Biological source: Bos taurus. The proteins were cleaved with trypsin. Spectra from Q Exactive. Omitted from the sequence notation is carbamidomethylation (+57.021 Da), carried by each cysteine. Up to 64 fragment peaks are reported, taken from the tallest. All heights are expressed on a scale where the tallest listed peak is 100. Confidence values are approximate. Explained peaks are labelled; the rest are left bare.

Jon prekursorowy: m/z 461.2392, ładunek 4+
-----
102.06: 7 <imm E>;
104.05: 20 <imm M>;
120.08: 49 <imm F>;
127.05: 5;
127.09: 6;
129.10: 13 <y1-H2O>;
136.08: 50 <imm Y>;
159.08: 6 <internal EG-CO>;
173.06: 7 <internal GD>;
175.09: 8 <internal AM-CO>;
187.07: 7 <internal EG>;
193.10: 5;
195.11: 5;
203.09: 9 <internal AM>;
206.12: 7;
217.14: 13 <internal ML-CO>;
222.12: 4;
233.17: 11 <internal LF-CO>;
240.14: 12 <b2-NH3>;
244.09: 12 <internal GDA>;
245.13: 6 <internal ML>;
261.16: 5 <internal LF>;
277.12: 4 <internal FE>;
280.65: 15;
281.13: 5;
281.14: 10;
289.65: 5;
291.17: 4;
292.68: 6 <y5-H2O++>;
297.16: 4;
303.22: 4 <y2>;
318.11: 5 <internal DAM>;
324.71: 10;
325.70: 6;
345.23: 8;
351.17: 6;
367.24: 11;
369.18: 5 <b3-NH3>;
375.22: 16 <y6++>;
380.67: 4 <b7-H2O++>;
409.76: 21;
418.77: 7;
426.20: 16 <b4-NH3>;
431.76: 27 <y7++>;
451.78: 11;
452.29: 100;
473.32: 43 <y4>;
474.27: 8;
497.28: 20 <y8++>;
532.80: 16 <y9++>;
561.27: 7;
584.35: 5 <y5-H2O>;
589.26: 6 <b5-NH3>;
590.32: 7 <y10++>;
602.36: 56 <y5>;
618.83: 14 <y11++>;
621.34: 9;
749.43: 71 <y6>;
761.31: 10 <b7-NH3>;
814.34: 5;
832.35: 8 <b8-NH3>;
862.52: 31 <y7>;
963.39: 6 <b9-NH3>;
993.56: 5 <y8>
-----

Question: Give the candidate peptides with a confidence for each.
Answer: QKEGYGDAMLFEGLRK 0.99

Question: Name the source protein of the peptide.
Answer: Protein-arginine deiminase (PADI6, A0AAA9TGP5), residues 512 to 527.

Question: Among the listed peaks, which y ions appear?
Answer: y2, y4, y5, y6, y7, y8, y9, y10 and y11.

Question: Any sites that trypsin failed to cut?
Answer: Yes: after K2 and R15 (2 in all).